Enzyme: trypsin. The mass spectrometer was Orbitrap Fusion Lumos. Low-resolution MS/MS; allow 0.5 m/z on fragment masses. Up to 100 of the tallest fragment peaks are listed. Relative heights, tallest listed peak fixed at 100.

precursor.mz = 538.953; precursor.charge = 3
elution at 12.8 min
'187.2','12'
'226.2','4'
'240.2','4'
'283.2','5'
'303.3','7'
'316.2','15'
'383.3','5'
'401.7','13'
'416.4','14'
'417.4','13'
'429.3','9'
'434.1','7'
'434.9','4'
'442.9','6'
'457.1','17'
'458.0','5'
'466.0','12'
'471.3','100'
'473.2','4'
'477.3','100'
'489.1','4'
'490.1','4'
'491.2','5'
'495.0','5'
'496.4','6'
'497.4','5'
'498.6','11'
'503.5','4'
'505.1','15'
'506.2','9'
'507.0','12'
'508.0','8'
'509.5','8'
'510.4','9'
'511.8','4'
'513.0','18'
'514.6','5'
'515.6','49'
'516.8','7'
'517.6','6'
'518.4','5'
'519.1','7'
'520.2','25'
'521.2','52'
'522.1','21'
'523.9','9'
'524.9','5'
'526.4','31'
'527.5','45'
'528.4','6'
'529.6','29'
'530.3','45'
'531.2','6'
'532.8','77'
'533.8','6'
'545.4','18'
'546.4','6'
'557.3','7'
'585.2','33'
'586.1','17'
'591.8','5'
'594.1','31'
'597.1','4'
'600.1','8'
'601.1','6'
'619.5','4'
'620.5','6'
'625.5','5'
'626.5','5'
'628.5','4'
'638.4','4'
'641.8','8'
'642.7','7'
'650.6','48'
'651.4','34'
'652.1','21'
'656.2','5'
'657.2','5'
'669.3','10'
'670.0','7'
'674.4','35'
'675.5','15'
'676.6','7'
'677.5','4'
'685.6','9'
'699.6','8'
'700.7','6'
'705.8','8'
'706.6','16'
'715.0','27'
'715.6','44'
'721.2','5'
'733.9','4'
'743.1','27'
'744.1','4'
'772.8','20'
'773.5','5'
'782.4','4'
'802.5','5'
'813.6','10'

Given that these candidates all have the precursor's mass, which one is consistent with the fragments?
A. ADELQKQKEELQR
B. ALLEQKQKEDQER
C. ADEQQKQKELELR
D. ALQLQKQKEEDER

A.

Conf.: high
Fragment assignments: b8 2+ 471.3, y11 3+ 477.3, prec-H2O 3+ 532.8, y12 3+ 515.6, y10 2+ 650.6, y5 674.4, y9 2+ 594.1, y11 2+ 715.0, y12 2+ 772.8, y4 545.4, b3 316.2, y5 isotope 675.5, y3 416.4, y6 2+ 401.7, y7 2+ 466.0, b2 187.2, b7 813.6, b4 429.3, y2 303.3, b5 557.3, y4 isotope 546.4, y6 802.5